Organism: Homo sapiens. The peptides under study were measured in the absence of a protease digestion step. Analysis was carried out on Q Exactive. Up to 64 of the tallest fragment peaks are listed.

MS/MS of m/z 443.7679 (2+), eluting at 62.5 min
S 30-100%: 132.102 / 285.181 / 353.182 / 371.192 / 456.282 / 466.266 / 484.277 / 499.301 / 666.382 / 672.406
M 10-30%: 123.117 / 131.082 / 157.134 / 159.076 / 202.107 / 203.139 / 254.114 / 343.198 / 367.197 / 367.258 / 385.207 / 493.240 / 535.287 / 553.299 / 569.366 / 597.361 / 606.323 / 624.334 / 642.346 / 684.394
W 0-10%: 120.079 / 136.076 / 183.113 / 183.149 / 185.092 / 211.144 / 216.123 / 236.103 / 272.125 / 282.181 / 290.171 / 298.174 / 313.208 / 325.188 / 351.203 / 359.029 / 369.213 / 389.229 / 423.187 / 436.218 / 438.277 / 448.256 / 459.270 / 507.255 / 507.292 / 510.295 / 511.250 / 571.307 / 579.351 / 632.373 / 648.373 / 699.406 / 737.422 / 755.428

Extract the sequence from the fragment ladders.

The precursor sits at m/z 443.7679 with charge 2+, so the neutral mass is 885.521 Da.

Reading from the C-terminal end, the y series starts at water plus a proton (19.018):
y1 132.102: +113.084 = L/I
y2 203.139: +71.037 = A
y3 290.171: +87.032 = S
What remains between the final y ion and the whole peptide (MH+)? 596.36 = residues not identified by this step

We read the b series from the N-terminus, starting from a proton (1.007):
b2 211.144: +210.137 = a gap (could be L/I + P, in either order)
b3 298.174: +87.030 = S
b4 385.207: +87.033 = S
b5 484.277: +99.070 = V
b6 597.361: +113.084 = L/I
b7 684.394: +87.033 = S
b8 755.428: +71.034 = A
Between the last b ion and the whole peptide (MH+ - H2O): 113.09 = L/I

Putting the steps together: [210.137]SSVLSAL. This is not a full sequence. L stands for leucine or isoleucine, which have the same mass.

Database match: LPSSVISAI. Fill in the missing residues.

The gap of 210.137 is LP, calculated 210.137.
The peptide's calculated mass is 885.517 Da.

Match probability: 90%
Runners-up: AAEIVLSAL (10%)
Peak labels (first sequence):
* 132.102 = y_1+
* 183.149 = a_2+
* 203.139 = y_2+
* 211.144 = b_2+
* 254.114 = int. PSS-H2O
* 272.125 = int. PSS
* 290.171 = y_3+
* 298.174 = b_3+
* 367.197 = b_4-H2O+
* 371.192 = int. PSSV
* 385.207 = b_4+
* 456.282 = a_5+
* 466.266 = b_5-H2O+
* 484.277 = b_5+
* 569.366 = a_6+
* 571.307 = int. PSSVIS
* 579.351 = b_6-H2O+
* 597.361 = b_6+
* 666.382 = b_7-H2O+
* 684.394 = b_7+
* 737.422 = b_8-H2O+
* 755.428 = b_8+